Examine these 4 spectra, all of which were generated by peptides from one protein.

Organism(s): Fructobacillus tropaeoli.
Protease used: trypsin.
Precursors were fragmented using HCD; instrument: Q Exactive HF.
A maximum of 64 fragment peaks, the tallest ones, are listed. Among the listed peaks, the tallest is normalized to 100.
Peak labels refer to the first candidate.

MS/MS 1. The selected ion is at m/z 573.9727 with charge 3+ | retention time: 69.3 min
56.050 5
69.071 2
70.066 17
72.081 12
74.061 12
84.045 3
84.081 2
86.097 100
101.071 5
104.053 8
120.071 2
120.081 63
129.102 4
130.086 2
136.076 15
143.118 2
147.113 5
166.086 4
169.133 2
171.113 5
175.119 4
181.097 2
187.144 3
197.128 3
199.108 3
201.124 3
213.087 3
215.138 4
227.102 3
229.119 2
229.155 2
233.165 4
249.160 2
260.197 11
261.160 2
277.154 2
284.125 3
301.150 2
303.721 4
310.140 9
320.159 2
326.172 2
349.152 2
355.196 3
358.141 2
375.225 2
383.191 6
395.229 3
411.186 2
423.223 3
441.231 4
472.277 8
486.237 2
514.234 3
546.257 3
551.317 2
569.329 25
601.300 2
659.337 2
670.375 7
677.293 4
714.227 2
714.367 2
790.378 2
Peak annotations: 147.11 = y1; 74.06 = y1++; 260.20 = y2; 375.23 = y3; 472.28 = y4; 569.33 = y5; 670.38 = y6; 358.14 = b3; 514.23 = b5; 677.29 = b6; 790.38 = b7; 129.10 = y1-H2O; 130.09 = y1-NH3; 551.32 = y5-H2O; 486.24 = a5; 171.11 = internal TP-CO; 181.10 = internal TP-H2O; 187.14 = internal LT-CO; 197.13 = internal LT-H2O; 199.11 = internal TP; 201.12 = internal DI-CO; 213.09 = internal PD; 215.14 = internal LT; 227.10 = internal PE; 229.12 = internal DI; 233.17 = internal IF-CO; 249.16 = internal YI-CO; 261.16 = internal IF; 277.15 = internal YI; 284.13 = internal PEG; 310.14 = internal PPD; 320.16 = internal GVY; 326.17 = internal PDI; 383.19 = internal PEGV; 411.19 = internal TPPD; 423.22 = internal PPDI; 546.26 = internal PEGVY; 659.34 = internal PEGVYI; 70.07 = imm P; 72.08 = imm V; 84.05 = imm E-H2O; 84.08 = imm K-NH3; 86.10 = imm L/I; 104.05 = imm M; 120.08 = imm F; 136.08 = imm Y
Proposed peptide: MPEGVYIFLTPPDIK
Probability: 99%
Competing matches: nothing close

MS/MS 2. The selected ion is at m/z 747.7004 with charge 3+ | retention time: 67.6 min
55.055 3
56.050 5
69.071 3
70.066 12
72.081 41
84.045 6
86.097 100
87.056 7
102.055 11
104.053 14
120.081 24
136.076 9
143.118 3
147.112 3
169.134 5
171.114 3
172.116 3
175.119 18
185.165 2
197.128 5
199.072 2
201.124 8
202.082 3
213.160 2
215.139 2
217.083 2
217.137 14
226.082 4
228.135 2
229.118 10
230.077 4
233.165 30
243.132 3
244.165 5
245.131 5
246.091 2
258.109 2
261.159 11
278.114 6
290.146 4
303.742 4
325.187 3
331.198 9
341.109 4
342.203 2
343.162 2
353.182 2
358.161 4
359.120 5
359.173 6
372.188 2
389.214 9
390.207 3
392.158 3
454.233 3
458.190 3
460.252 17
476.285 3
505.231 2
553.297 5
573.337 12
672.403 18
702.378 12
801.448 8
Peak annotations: 175.12 = y1; 290.15 = y2; 389.21 = y3; 460.25 = y4; 573.34 = y5; 702.38 = y6; 801.45 = y7; 245.13 = b2; 359.17 = b3; 372.19 = y3-NH3; 217.14 = a2; 143.12 = internal AV-CO; 171.11 = internal AV; 185.17 = internal IV-CO; 201.12 = internal VE-CO; 202.08 = internal ND-CO; 213.16 = internal IV; 215.14 = internal EL-CO; 228.14 = internal IN; 229.12 = internal VE; 230.08 = internal ND; 243.13 = internal EL; 278.11 = internal NY; 341.11 = internal END-H2O; 342.20 = internal IVE; 343.16 = internal VEN; 359.12 = internal END; 392.16 = internal NYN; 458.19 = internal VEND; 72.08 = imm V; 84.05 = imm E-H2O; 86.10 = imm L/I; 87.06 = imm N; 102.06 = imm E; 104.05 = imm M; 136.08 = imm Y
Proposed peptide: MINYNYAVENDIVELAVDR
Probability: 99%
Competing matches: nothing close

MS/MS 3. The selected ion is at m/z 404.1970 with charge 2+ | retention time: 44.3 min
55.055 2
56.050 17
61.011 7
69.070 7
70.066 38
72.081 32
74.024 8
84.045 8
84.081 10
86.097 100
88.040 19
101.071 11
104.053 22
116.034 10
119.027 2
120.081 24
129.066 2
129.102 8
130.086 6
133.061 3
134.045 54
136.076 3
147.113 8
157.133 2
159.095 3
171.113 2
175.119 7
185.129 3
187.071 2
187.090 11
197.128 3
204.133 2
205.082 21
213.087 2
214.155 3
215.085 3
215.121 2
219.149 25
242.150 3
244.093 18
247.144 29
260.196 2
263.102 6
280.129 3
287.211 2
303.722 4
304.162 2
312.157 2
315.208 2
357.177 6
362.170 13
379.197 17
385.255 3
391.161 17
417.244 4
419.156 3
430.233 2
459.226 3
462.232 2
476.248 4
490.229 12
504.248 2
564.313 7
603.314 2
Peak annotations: 134.05 = y1; 205.08 = y2; 247.14 = b2; 362.17 = b3; 490.23 = b4; 603.31 = b5; 116.03 = y1-H2O; 187.07 = y2-H2O; 219.15 = a2; 462.23 = a4; 157.13 = internal IA-CO; 185.13 = internal IA; 214.16 = internal QI-CO; 242.15 = internal QI; 244.09 = internal DQ; 263.10 = internal FD; 357.18 = internal DQI; 391.16 = internal FDQ; 504.25 = internal FDQI; 72.08 = imm V; 84.05 = imm Q-NH3; 86.10 = imm L/I; 88.04 = imm D; 101.07 = imm Q; 120.08 = imm F
Proposed peptide: VFDQIAD
Probability: 98%
Competing matches: nothing close

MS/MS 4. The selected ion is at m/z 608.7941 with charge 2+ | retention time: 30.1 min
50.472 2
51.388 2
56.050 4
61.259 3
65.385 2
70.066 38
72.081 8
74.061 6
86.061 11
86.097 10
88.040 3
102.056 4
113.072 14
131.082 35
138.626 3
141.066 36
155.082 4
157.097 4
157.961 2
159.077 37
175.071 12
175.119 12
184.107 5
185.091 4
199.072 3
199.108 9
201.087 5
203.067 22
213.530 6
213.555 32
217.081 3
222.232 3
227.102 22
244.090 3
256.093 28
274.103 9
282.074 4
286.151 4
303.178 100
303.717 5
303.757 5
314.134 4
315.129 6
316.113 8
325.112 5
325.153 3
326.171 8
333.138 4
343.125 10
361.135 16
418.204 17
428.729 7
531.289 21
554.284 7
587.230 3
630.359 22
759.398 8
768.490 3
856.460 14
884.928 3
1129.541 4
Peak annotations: 175.12 = y1; 303.18 = y2; 418.20 = y3; 531.29 = y4; 630.36 = y5; 759.40 = y6; 856.46 = y7; 428.73 = y7++; 159.08 = b2; 274.10 = b3; 361.14 = b4; 587.23 = b6; 286.15 = y2-NH3; 141.07 = b2-H2O; 256.09 = b3-H2O; 343.13 = b4-H2O; 131.08 = a2; 333.14 = a4; 157.10 = internal SP-CO; 175.07 = internal DS-CO; 185.09 = internal SP; 199.07 = internal TD-H2O; 199.11 = internal PE-CO; 203.07 = internal DS; 217.08 = internal TD; 227.10 = internal PE; 314.13 = internal SPE; 326.17 = internal PEV; 554.28 = internal PEVID; 70.07 = imm P; 72.08 = imm V; 74.06 = imm T; 86.10 = imm L/I; 88.04 = imm D; 102.06 = imm E
Proposed peptide: GTDSPEVIDQR
Probability: 99%
Competing matches: nothing close

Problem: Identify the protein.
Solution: Guanylate kinase (gmk, A0ABN9YTQ3).

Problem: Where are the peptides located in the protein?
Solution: MPEGVYIFLTPPDIK (115-129), GTDSPEVIDQR (139-149), MINYNYAVENDIVELAVDR (160-178), VFDQIAD (193-199).

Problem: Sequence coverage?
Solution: In residues: 52 of 199, or 26%.